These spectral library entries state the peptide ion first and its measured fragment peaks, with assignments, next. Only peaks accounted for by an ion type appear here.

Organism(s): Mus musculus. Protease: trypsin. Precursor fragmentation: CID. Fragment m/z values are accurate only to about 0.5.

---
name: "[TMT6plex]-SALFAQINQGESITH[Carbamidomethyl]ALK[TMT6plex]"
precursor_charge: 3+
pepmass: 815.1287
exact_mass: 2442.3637
peaks:
- [376.28, 54, "y1"]
- [388.20, 19, "b2"]
- [489.28, 59, "y2"]
- [490.30, 26, "y2 iso1"]
- [560.38, 71, "y3"]
- [561.24, 32, "y3 iso1"]
- [621.33, 26, "y9^2 or b10-H2O^2"]
- [648.23, 54, "b4"]
- [649.29, 21, "b4 iso1"]
- [742.28, 45, "y11^2"]
- [809.24, 96, "precursor-H2O^3"]
- [855.46, 100, "y5"]
- [856.44, 35, "y5 iso1"]
- [942.67, 36, "b15^2"]
- [1035.05, 85, "b17^2"]
Certainty: fairly high

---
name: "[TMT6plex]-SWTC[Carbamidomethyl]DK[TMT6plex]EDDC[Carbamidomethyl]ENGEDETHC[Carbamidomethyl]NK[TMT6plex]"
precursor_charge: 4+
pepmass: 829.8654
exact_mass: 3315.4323
peaks:
- [376.29, 21, "y1"]
- [394.41, 27, "y4^2"]
- [444.82, 23, "y5^2"]
- [473.18, 5, "y2-NH3"]
- [490.24, 30, "y2"]
- [491.23, 9, "y2 iso1"]
- [566.93, 25, "y7^2"]
- [618.95, 9, "b6^2"]
- [633.18, 7, "y3-NH3"]
- [650.29, 76, "y3"]
- [651.30, 31, "y3 iso1"]
- [716.84, 11, "y10^2"]
- [741.13, 67, "b8^2"]
- [787.19, 24, "y4"]
- [788.15, 10, "y4 iso1"]
- [798.73, 100, "b9^2"]
- [813.70, 90, "y16^3"]
- [861.50, 32, "y12^2"]
- [878.29, 11, "b10^2"]
- [879.22, 33, "b5"]
- [890.04, 37, "b18^3"]
- [976.52, 5, "y14^2"]
- [1000.24, 12, "b12^2 or y6-NH3"]
- [1000.96, 11, "y20^3"]
- [1215.18, 27, "b16^2"]
- [1243.56, 6, "y8-H2O"]
Certainty: high

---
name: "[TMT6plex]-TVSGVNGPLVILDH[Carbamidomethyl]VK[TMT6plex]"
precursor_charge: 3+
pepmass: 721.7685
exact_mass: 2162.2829
peaks:
- [335.28, 48, "y3^2"]
- [376.14, 63, "y1"]
- [471.14, 27, "b8^2"]
- [475.20, 54, "y2"]
- [505.79, 18, "y6^2"]
- [527.58, 19, "b9^2"]
- [577.11, 37, "b10^2"]
- [669.14, 61, "y3"]
- [689.00, 16, "y10^2"]
- [715.66, 100, "precursor-H2O^3"]
- [784.22, 34, "y4"]
- [787.43, 13, "b6"]
- [844.70, 65, "b14^2"]
- [894.39, 58, "b15^2"]
- [897.32, 40, "y5"]
- [1494.64, 22, "b13"]
Certainty: fairly high

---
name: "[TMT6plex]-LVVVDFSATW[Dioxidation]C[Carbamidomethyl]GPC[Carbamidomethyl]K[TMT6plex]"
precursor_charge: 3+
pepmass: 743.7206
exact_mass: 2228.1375
peaks:
- [345.87, 17, "y4^2"]
- [376.36, 38, "y1"]
- [377.42, 5, "y1 iso1"]
- [442.33, 4, "b2"]
- [486.33, 10, "b7-H2O^2"]
- [495.36, 10, "b7^2"]
- [531.08, 13, "b8^2"]
- [534.96, 22, "y6^2"]
- [536.38, 13, "y2"]
- [541.42, 9, "b3"]
- [572.58, 40, "b9-H2O^2"]
- [576.36, 4, "y7-H2O^2"]
- [581.50, 49, "b9^2"]
- [585.57, 34, "y7^2"]
- [621.15, 28, "y8^2"]
- [633.30, 61, "y3"]
- [634.33, 22, "y3 iso1"]
- [640.32, 18, "b4"]
- [641.44, 6, "b4 iso1"]
- [664.28, 10, "y9^2"]
- [672.29, 7, "y4-H2O"]
- [681.29, 37, "b10-H2O^2"]
- [690.35, 100, "y4"]
- [691.34, 39, "y4 iso1"]
- [728.95, 11, "y10-H2O^2"]
- [755.42, 20, "b5"]
- [756.49, 10, "b5 iso1"]
- [770.76, 17, "b11^2"]
- [799.27, 21, "b12^2"]
- [850.33, 52, "y5"]
- [851.42, 17, "y5 iso1"]
- [902.49, 23, "b6"]
- [903.59, 13, "b6 iso1"]
- [927.85, 20, "b14^2"]
- [989.50, 18, "b7"]
- [990.42, 9, "b7 iso1"]
- [1042.55, 4, "b8-H2O"]
- [1060.66, 23, "b8"]
- [1061.79, 7, "b8 iso1"]
- [1068.36, 14, "y6"]
- [1069.53, 9, "y6 iso1"]
- [1161.64, 14, "b9"]
- [1162.61, 8, "b9 iso1"]
- [1169.47, 8, "y7"]
- [1170.55, 7, "y7 iso1"]
- [1379.69, 6, "b10"]
- [1539.73, 7, "b11"]
- [1540.78, 5, "b11 iso1"]
- [1596.74, 10, "b12"]
- [1597.81, 8, "b12 iso1"]
Certainty: fairly high

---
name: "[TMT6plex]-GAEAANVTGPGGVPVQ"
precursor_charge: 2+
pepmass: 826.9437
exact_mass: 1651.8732
peaks:
- [343.31, 37, "y3"]
- [442.36, 1, "y4"]
- [653.29, 6, "y7"]
- [654.43, 1, "y7 iso1"]
- [710.36, 10, "y8"]
- [743.39, 1, "b6"]
- [811.37, 7, "y9"]
- [818.06, 8, "precursor-H2O^2"]
- [842.51, 9, "b7"]
- [943.56, 11, "b8"]
- [1000.57, 8, "b9"]
- [1211.60, 1, "b12"]
- [1310.84, 100, "b13"]
- [1506.95, 3, "b15"]
Certainty: high